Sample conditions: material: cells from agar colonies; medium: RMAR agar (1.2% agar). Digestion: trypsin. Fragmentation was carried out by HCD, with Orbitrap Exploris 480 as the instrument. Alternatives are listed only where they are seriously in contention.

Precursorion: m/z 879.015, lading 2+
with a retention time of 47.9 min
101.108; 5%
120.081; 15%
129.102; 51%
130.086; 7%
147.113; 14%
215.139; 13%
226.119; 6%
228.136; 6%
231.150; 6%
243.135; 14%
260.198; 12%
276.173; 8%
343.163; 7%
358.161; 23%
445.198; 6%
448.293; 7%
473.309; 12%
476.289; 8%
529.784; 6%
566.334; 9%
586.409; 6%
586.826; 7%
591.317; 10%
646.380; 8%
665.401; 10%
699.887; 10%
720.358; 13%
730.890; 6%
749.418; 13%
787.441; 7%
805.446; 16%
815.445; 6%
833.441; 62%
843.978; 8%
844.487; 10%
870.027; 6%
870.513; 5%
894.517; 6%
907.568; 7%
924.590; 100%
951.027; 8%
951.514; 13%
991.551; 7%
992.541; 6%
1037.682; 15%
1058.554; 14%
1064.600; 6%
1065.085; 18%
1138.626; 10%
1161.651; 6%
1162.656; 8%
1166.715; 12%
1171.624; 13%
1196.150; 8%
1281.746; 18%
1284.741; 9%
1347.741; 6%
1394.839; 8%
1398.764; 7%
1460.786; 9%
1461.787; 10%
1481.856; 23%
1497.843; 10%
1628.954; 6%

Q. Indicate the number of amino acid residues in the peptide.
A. The peptide is 15 residues long.

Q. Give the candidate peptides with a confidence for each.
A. KFSLDEIPQLLNVIK
Probability correct: 99%

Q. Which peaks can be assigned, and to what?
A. y8 at 924.59 | b7 at 833.44 | y1-H2O at 129.10 | y13 at 1481.86 | int(LDE) at 358.16 | y11 at 1281.75 | a7 at 805.45 | immonium F at 120.08 | y9 at 1037.68 | int(EI) at 243.14 | b9 at 1058.55 | y1 at 147.11 | b13++ at 749.42 | int(EI-CO) at 215.14 | b6 at 720.36 | b10 at 1171.62 | y10 at 1166.72 | y4 at 473.31 | y2 at 260.20 | b13 at 1497.84 | int(PQLLNV) at 665.40 | b5 at 591.32 | b12++ at 699.89 | b11 at 1284.74 | int(PQLLN) at 566.33 | b2 at 276.17 | y12 at 1394.84 | b4 at 476.29 | b12 at 1398.76 | a4 at 448.29 | y8-NH3 at 907.57 | y1-NH3 at 130.09 | b9++ at 529.78 | int(PQ) at 226.12 | y14 at 1628.95 | int(SLDE) at 445.20 | int(LN) at 228.14 | b7-H2O at 815.45 | precursor-NH3++ at 870.51 | a1 at 101.11

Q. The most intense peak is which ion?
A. m/z 924.590: y8, the last 8 residues (PQLLNVIK), charge 1+.

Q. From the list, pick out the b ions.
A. b2, b4, b5, b6, b7, b9, b10, b11, b12 and b13.

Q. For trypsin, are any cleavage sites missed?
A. The enzyme failed to cut after K1, giving a count of 1.

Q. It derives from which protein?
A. Sugar transferase (Celly_2613, F0R9T5, Cellulophaga lytica), residues 88 to 102.